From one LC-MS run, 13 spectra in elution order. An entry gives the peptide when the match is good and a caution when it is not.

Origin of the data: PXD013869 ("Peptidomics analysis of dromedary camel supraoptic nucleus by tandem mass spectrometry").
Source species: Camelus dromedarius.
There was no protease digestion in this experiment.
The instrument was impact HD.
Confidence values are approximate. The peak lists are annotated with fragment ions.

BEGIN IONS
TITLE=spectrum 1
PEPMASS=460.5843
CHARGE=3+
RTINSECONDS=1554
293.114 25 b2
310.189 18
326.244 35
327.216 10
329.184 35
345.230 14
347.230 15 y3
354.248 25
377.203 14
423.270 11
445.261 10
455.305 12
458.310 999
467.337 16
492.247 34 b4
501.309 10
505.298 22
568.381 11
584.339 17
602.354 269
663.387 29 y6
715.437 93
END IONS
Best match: YEKAPQGKMKLS [90%]
Matched intensity: 6%
Order not shown by the fragments: Y1-E2, K3-A4, P5-Q6, G7-M9, K10-S12

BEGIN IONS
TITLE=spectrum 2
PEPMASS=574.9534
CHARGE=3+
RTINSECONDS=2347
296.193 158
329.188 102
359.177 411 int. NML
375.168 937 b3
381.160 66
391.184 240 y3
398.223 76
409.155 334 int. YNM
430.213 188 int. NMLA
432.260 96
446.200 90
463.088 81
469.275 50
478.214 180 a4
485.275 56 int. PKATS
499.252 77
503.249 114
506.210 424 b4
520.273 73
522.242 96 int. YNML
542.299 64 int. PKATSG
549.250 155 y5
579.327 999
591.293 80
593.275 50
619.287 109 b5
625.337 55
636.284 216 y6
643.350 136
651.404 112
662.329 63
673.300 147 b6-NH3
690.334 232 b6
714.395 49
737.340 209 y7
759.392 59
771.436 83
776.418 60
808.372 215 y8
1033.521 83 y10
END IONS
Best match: PYNMLAPKATSGTKED [99%]
Matched intensity: 61%
Order not shown by the fragments: P1-N3, P7-K8, G12-T13, K14-D16

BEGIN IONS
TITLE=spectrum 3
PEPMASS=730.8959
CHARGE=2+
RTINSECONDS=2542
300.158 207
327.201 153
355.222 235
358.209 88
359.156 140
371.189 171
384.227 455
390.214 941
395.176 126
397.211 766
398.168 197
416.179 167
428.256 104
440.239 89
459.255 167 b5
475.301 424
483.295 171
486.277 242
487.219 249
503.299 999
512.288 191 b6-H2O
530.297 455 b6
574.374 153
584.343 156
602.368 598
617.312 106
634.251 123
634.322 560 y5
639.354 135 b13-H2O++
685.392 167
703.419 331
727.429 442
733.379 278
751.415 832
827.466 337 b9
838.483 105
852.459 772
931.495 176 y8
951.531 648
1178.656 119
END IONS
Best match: TAAKSAPSIPKENF [60%]

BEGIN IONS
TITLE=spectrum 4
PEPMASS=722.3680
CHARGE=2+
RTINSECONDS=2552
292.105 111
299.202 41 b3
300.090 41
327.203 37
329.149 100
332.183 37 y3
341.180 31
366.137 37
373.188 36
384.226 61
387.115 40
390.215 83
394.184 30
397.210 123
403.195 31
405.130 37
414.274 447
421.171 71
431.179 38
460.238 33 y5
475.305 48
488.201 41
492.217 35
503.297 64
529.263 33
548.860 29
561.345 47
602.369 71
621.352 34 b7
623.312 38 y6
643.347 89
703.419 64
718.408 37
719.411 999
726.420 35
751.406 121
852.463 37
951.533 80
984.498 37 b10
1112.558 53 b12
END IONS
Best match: GKIGGHAAEYGAEAL [90%]
Matched intensity: 8%
Order not shown by the fragments: G1-I3, G4-A7, A8-E9, G11-A12, E13-L15

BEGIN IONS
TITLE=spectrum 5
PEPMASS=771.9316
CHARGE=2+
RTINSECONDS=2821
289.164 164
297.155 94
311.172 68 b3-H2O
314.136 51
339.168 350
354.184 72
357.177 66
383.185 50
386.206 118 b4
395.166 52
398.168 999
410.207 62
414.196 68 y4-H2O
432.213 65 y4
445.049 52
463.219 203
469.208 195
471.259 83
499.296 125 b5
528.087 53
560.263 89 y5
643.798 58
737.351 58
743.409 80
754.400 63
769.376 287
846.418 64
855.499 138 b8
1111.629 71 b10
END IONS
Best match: (ac)-ASKGLKDLKQQVEG [90%]
Matched intensity: 19%
Order not shown by the fragments: A1-G4, K6-L8, Q11-G14

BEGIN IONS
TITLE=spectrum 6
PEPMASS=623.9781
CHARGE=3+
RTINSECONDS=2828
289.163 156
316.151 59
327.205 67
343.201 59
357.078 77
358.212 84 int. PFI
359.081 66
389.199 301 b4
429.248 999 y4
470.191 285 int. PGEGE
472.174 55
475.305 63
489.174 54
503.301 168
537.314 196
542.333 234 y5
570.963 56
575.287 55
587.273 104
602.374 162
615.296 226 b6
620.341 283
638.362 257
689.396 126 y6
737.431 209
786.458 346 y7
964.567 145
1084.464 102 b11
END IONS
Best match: PGPHPEPGEGEPFIPKGQ [90%]
Matched intensity: 54%
Order not shown by the fragments: P1-H4, P5-E6, P7-E11, P15-Q18

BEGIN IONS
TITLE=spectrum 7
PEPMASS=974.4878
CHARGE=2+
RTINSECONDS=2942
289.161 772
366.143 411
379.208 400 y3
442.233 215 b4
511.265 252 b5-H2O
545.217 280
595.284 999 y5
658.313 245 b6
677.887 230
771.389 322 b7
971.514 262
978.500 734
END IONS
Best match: IAQESEIEKPIDSETKM [90%]
Matched intensity: 48%
Order not shown by the fragments: I1-E4, S5-E6, E8-D12, S13-E14, T15-M17

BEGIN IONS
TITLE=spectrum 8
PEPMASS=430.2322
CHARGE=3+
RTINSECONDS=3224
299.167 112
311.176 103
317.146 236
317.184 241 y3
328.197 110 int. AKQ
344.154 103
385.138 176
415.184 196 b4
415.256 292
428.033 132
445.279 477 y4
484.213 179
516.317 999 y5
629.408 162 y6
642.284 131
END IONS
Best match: ADEVSASLAKQGL [90%]
Matched intensity: 60%
Order not shown by the fragments: A1-V4, S5-S7, Q11-L13

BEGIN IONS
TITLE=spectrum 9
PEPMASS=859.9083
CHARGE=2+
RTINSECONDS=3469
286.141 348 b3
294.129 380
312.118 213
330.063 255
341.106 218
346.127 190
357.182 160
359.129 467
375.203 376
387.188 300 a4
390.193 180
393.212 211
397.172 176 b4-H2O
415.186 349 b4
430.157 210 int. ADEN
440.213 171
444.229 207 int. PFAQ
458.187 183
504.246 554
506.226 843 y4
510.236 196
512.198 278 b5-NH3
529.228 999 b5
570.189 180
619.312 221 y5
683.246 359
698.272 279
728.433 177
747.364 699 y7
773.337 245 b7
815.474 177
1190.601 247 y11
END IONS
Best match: VADENPFAQGALRSED [90%]
Matched intensity: 51%
Order not shown by the fragments: V1-D3, P6-F7, A8-Q9, G10-A11, R13-D16

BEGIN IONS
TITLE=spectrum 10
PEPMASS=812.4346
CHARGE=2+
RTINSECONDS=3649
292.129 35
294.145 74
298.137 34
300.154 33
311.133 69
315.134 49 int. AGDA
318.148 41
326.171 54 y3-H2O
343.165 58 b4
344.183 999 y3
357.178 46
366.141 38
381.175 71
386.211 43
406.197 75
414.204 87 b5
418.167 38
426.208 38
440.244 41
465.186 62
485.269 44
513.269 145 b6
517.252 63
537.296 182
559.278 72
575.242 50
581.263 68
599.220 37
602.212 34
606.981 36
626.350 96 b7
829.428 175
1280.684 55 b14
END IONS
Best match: VAGDAVLGPKDVSAPEV [90%]
Matched intensity: 51%
Order not shown by the fragments: V1-D4, G8-A14, P15-V17

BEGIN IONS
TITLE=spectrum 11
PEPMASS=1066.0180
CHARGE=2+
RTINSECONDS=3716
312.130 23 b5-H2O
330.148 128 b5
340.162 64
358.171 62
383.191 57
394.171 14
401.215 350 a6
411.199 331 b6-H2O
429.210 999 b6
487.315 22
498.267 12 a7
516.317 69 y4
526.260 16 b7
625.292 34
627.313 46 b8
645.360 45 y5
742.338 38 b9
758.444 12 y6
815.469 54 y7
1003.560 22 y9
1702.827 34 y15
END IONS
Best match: ASGGGVPTDEEQSTGLEREVL [90%]
Matched intensity: 90%
Order not shown by the fragments: A1-G5, E10-Q12, S13-T14, R18-L21

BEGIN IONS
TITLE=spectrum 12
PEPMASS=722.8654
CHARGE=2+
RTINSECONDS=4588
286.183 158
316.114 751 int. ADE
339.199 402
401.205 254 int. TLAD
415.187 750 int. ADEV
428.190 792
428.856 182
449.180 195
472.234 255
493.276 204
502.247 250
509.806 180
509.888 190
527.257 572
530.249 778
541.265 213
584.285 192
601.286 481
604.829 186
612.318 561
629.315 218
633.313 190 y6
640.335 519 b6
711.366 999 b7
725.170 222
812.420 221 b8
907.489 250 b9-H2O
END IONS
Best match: VDSPQLATLADEVS [90%]
Matched intensity: 39%
Order not shown by the fragments: V1-L6, L9-S14

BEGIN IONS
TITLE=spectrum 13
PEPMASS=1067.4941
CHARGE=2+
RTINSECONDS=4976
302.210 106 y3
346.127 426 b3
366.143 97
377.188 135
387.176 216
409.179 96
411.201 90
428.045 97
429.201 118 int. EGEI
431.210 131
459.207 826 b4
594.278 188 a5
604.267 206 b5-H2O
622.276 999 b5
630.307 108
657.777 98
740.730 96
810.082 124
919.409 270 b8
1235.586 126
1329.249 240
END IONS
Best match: TDELYPAEPEAEATEGEILG [90%]
Matched intensity: 65%
Order not shown by the fragments: T1-E3, P6-E8, P9-E17, I18-G20